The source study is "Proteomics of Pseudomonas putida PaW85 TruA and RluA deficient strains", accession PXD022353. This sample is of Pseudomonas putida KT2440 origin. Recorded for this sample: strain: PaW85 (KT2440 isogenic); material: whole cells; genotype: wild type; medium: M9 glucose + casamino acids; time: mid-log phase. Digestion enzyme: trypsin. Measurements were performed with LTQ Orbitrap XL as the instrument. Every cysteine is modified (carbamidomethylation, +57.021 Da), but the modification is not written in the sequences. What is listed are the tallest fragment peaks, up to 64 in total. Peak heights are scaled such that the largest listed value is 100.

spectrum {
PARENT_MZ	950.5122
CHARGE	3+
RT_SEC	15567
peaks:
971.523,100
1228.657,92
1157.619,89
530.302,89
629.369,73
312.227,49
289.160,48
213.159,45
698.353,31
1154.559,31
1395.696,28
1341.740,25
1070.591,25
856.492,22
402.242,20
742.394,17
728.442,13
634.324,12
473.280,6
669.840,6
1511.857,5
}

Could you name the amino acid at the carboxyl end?
The residue is arginine (R).

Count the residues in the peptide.
Residues: 29.

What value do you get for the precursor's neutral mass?
Evaluating 3 × (m/z − 1.00728) gives 2848.515 Da.

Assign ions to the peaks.
213.16 (b2), 289.16 (y3), 312.23 (b3), 402.24 (y4), 473.28 (y5), 530.30 (y6), 629.37 (y7), 728.44 (y8), 742.39 (b7), 856.49 (y9), 971.52 (y10), 1070.59 (y11), 1154.56 (b11), 1157.62 (y12), 1228.66 (y13), 1341.74 (y14), 1395.70 (b14), 1511.86 (y16)

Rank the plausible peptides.
LVVVESDPEDAIAGLIASVDQVVGALGGR
Probability: 99%

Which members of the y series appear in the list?
y3, y4, y5, y6, y7, y8, y9, y10, y11, y12, y13, y14 and y16.

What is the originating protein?
Metal ABC transporter substrate-binding protein (PP_3804, Q88GC0), residues 259 to 287.

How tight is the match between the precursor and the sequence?
Theoretical m/z = 950.5133, thus error = -1.2 ppm.